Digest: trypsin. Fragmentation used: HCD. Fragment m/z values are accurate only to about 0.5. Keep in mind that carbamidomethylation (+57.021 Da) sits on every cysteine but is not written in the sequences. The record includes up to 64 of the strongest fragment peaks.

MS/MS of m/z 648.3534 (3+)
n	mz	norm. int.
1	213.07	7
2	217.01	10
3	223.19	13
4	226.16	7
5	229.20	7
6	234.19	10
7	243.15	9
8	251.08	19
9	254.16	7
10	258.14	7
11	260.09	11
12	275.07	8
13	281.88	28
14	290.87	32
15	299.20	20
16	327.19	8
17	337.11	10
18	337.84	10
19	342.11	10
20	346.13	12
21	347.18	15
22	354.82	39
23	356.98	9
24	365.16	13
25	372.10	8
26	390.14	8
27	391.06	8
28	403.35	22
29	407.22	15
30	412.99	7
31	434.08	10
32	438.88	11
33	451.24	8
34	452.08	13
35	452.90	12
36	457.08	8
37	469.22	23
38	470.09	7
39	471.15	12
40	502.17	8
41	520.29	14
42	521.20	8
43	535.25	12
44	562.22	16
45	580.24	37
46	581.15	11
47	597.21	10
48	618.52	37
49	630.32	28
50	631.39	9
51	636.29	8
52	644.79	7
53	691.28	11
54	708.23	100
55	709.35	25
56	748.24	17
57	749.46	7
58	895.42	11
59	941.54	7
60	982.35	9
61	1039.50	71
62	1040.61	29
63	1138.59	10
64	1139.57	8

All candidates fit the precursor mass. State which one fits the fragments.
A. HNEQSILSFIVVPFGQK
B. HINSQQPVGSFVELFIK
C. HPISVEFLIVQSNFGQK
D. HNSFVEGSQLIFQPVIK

B; HINSQQPVGSFVELFIK.

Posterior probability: 99%
Interpreted peaks: y2-NH3 = 243.15, b2 = 251.08, y2 = 260.09, b5++ = 290.87, a3 = 337.11, b3-H2O = 347.18, b6++ = 354.82, b3 = 365.16, y3-NH3 = 390.14, b7++ = 403.35, y3 = 407.22, b4-H2O = 434.08, b4 = 452.08, y4 = 520.29, b5-H2O = 562.22, b5 = 580.24, b5 13C = 581.15, y11++ = 618.52, b6-NH3 = 691.28, b6 = 708.23, b6 13C = 709.35, y7 = 895.42, y8 = 982.35, y9 = 1039.50, y9 13C = 1040.61, y10 = 1138.59, y10 13C = 1139.57